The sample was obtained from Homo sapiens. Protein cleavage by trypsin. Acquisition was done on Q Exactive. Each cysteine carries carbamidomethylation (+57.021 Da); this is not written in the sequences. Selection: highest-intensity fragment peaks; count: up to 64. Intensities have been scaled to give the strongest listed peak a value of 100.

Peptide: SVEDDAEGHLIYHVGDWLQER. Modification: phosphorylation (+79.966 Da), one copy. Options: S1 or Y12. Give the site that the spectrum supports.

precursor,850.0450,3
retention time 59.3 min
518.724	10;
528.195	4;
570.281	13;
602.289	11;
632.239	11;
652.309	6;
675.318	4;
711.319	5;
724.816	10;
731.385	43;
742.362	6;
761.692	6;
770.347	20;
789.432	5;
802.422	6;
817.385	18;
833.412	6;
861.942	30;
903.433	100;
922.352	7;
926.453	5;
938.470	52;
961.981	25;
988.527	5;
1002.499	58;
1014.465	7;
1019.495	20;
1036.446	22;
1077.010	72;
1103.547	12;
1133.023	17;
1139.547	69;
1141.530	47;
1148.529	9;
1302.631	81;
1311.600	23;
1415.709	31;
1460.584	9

The signal assigned to y18^2 at 1077.010, y19^2 at 1141.530 and y10 at 1302.631 is compatible with S1 and not with Y12. S1 bears the modification, and the peptide is S(ph)VEDDAEGHLIYHVGDWLQER.

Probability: 0.99
Annotation: 528.195 = b5-H3PO4; 570.281 = y9^2; 731.385 = y5; 817.385 = p-H3PO4^3; 861.942 = y14^2; 903.433 = y7; 922.352 = b9-H3PO4; 961.981 = y16^2; 1002.499 = y8; 1019.495 = y17^2; 1077.010 = y18^2; 1133.023 = y19-NH3^2; 1141.530 = y19^2; 1148.529 = b11-H3PO4; 1302.631 = y10; 1311.600 = b12-H3PO4; 1415.709 = y11